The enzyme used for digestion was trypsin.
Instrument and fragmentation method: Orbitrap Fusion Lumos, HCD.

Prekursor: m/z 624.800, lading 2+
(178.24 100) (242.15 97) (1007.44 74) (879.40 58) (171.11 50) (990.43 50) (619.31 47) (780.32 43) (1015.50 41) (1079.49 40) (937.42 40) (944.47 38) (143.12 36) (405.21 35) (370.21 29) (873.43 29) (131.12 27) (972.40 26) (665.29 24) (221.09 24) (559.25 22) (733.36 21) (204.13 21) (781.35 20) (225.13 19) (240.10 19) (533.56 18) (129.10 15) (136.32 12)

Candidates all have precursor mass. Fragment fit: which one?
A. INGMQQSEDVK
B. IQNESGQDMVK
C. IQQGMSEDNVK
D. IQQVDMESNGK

D
Matched b and y fragment ions: 0 for A, 2 for B, 4 for C and 8 for D.

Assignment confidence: confident
Peak assignments: 204.13 = y2, 405.21 = y4, 665.29 = y6, 780.32 = y7, 879.40 = y8, 1007.44 = y9, 242.15 = b2, 370.21 = b3, 129.10 = y1-H2O, 990.43 = y9-NH3, 559.25 = y10-H2O^2+, 225.13 = b2-NH3